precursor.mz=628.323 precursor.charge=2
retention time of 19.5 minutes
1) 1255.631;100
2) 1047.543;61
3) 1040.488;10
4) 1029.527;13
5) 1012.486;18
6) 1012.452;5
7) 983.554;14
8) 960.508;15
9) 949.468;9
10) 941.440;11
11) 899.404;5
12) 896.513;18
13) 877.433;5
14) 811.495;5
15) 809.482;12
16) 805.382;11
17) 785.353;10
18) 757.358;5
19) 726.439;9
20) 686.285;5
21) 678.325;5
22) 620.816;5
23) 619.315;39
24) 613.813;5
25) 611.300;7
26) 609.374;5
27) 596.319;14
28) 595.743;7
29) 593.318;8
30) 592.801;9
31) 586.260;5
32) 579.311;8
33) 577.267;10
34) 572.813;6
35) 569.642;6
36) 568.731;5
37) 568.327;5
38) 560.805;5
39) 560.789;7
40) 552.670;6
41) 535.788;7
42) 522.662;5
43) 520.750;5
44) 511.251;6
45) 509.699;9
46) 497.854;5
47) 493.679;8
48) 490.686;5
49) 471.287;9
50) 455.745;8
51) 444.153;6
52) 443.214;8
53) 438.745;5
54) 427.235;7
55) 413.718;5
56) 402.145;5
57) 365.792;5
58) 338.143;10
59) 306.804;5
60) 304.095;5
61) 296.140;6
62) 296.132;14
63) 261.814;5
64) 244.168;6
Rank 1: AHSSM[+15.9949]VGVNLPK
Chance of being right: 0.99
Elemental formula: C53H90N16O17S
Monoisotopic mass: 1254.6391 Da
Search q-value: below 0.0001
Taxon: Bos taurus
Residues whose order the peaks leave open: S4-M5, V6-G7, N9-L10, P11-K12
Marked peaks:
1) 1255.631;100 parent
2) 1047.543;61 y10
3) 1040.488;10 ?
4) 1029.527;13 y10-H2O
5) 1012.486;18 b10
6) 1012.452;5 ?
7) 983.554;14 ?
8) 960.508;15 y9
9) 949.468;9 ?
10) 941.440;11 ?
11) 899.404;5 ?
12) 896.513;18 y9-CH4SO
13) 877.433;5 ?
14) 811.495;5 ?
15) 809.482;12 y8-CH4SO
16) 805.382;11 ?
17) 785.353;10 b8
18) 757.358;5 a8
19) 726.439;9 y7
20) 686.285;5 b7
21) 678.325;5 ?
22) 620.816;5 ?
23) 619.315;39 parent-H2O++
24) 613.813;5 ?
25) 611.300;7 ?
26) 609.374;5 ?
27) 596.319;14 parent-CH4SO++
28) 595.743;7 ?
29) 593.318;8 ?
30) 592.801;9 y11++
31) 586.260;5 ?
32) 579.311;8 ?
33) 577.267;10 ?
34) 572.813;6 ?
35) 569.642;6 ?
36) 568.731;5 ?
37) 568.327;5 ?
38) 560.805;5 y11-CH4SO++
39) 560.789;7 ?
40) 552.670;6 ?
41) 535.788;7 ?
42) 522.662;5 ?
43) 520.750;5 ?
44) 511.251;6 ?
45) 509.699;9 ?
46) 497.854;5 ?
47) 493.679;8 ?
48) 490.686;5 ?
49) 471.287;9 y4
50) 455.745;8 ?
51) 444.153;6 ?
52) 443.214;8 ?
53) 438.745;5 ?
54) 427.235;7 ?
55) 413.718;5 ?
56) 402.145;5 ?
57) 365.792;5 ?
58) 338.143;10 ?
59) 306.804;5 ?
60) 304.095;5 ?
61) 296.140;6 ?
62) 296.132;14 b3
63) 261.814;5 ?
64) 244.168;6 ?

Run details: In terms of species, the sample is from Bos taurus. Recorded for this sample: strain: Holstein (donor dams); material: pooled embryos; setting: developed in vivo; time: blastocyst. Protease for the digest: trypsin. Acquisition was done on timsTOF Pro.